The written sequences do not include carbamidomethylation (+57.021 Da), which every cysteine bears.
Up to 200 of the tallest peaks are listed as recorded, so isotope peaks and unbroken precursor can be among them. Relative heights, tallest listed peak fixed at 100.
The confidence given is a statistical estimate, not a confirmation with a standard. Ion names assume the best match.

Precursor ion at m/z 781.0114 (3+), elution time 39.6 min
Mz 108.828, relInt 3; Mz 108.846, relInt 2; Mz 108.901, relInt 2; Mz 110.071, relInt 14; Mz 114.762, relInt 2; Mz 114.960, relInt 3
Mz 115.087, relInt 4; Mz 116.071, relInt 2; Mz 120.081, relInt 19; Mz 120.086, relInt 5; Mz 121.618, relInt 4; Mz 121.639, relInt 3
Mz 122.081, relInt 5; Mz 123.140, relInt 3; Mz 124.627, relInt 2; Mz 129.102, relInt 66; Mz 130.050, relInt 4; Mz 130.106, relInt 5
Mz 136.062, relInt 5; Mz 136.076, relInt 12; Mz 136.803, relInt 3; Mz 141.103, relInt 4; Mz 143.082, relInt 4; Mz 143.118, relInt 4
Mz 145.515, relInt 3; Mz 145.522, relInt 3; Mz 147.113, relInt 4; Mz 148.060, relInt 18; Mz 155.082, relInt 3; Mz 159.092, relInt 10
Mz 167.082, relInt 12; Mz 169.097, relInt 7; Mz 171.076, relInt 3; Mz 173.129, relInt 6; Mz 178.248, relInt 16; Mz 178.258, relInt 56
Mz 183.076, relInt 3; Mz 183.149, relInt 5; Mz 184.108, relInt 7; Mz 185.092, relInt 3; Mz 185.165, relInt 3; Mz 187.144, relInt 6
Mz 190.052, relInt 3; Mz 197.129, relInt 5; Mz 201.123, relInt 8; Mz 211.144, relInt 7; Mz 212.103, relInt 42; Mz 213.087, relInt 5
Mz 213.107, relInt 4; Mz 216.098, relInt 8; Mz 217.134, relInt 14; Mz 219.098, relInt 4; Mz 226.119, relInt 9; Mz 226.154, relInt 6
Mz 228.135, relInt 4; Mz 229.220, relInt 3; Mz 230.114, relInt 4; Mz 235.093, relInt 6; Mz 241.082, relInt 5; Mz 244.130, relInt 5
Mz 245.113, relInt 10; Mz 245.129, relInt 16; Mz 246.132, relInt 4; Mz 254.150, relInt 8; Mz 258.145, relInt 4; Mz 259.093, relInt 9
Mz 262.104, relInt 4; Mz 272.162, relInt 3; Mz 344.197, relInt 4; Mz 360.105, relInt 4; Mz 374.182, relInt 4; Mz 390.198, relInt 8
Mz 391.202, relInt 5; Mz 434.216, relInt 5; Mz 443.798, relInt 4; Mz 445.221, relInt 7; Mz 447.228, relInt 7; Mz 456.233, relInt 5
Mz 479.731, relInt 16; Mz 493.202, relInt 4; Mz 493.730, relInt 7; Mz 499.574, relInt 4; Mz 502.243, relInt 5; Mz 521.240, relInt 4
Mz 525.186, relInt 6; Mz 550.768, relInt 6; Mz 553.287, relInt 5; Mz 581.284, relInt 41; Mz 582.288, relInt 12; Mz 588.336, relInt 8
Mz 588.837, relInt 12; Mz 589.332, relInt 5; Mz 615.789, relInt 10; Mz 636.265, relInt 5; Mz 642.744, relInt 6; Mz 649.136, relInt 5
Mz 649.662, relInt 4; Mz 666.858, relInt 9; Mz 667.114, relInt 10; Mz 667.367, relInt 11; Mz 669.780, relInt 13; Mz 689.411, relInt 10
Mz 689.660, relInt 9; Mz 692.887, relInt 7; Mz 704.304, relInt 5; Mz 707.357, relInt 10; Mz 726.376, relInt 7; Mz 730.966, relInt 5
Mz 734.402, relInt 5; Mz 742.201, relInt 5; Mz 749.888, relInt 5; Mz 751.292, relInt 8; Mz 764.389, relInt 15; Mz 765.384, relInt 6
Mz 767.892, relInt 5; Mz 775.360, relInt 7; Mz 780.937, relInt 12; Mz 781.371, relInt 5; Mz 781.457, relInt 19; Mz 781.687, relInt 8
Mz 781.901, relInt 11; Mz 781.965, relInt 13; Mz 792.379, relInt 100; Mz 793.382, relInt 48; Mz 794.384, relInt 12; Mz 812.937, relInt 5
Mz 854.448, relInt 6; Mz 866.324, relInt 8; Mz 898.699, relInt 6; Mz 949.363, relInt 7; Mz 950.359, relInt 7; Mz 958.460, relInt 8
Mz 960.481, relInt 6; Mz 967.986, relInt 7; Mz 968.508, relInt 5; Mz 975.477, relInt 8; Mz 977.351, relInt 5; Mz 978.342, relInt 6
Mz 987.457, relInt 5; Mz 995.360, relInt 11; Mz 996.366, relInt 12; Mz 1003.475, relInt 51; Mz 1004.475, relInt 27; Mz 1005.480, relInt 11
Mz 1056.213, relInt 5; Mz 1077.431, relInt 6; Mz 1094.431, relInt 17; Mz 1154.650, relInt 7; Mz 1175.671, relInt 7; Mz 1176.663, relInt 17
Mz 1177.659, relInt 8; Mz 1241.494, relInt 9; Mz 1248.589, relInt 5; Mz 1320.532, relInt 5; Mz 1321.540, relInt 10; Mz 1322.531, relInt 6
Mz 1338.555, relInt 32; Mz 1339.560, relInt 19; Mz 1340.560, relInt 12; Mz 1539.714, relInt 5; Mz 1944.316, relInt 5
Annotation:
m/z 148.06: y1
m/z 262.10: y2
m/z 390.20: y3
m/z 636.27: y5
m/z 751.29: y6
m/z 866.32: y7
m/z 995.36: y8
m/z 1094.43: y9
m/z 1241.49: y10
m/z 1338.56: y11
m/z 669.78: y11++
m/z 434.22: b3
m/z 581.28: b4
m/z 792.38: b6
m/z 445.22: b7++
m/z 1003.48: b8
m/z 502.24: b8++
m/z 550.77: b9++
m/z 130.05: y1-H2O
m/z 977.35: y8-H2O
m/z 978.34: y8-NH3
m/z 1320.53: y11-H2O
m/z 775.36: b6-NH3
m/z 493.73: b8-NH3++
m/z 615.79: b10-NH3++
m/z 553.29: a4
m/z 764.39: a6
m/z 975.48: a8
m/z 344.20: internal PFV
m/z 360.11: internal EDD
m/z 120.08: immonium F
m/z 136.08: immonium Y
m/z 391.20: y3 isotope
m/z 582.29: b4 isotope
m/z 793.38: b6 isotope
m/z 794.38: b6 2nd isotope
m/z 996.37: y8 isotope
m/z 1004.48: b8 isotope
m/z 1005.48: b8 2nd isotope
m/z 1339.56: y11 isotope
m/z 1340.56: y11 2nd isotope
Suggested sequence: RYNFPNPNPFVEDDMDKNE [99%]
Monoisotopic mass: 2340.0117 Da; Precursor mass error: +0.3 ppm; Explained intensity: 41%; Cleavages seen: 14 of 18; Protein match: Eukaryotic translation initiation factor 3 subunit D (EIF3D, O15371); Protein positions: 334-352; Residues the ladder does not order: R1-N3, P5-N6, M15-D16

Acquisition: This one is from Homo sapiens. Conditions of this sample: material: cell lysate affinity pull-down; extract: anti-HA pull-down. Enzyme used for proteolysis: Glu-C. The fragmentation method was HCD, and the measurements were made on Orbitrap Fusion Lumos.